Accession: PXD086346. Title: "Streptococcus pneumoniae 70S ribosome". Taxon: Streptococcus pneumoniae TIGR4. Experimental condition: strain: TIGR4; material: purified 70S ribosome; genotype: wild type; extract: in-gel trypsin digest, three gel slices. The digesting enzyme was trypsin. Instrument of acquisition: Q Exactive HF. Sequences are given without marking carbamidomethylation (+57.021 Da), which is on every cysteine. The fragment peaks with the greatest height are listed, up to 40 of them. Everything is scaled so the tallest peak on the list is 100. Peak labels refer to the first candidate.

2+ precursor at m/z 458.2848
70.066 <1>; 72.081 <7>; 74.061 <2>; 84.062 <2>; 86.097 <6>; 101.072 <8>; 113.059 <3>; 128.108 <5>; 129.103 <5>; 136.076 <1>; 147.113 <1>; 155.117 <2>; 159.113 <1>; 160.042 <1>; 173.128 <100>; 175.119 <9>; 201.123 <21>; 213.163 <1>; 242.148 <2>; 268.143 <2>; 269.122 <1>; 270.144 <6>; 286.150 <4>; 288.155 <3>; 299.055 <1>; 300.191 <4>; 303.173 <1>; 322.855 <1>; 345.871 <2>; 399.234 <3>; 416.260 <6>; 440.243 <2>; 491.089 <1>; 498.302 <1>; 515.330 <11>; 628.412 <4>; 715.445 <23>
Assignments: 173.13 is a2 | 715.45 is y6 | 201.12 is b2 | 515.33 is y4 | 175.12 is y1 | 101.07 is imm(Q) | 72.08 is imm(V) | 416.26 is y3 | 86.10 is imm(L/I) | 270.14 is b3-H2O | 286.15 is y2-NH3 | 300.19 is internal VSI | 628.41 is y5 | 399.23 is y3-NH3 | 288.16 is b3 | 74.06 is a1 | 242.15 is internal LQ | 303.17 is y2 | 498.30 is y4-NH3
Peptide matches:
1. TVSIVLQR - high
Monoisotopic mass: 914.5549 Da
Matched intensity: 86%
Bonds covered: 6 of 7
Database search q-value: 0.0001
Source protein: ABC transporter, ATP-binding/permease protein (SP_2075, A0A0H2USC5)
Position in protein: 403-410
Observed mass: 914.555 Da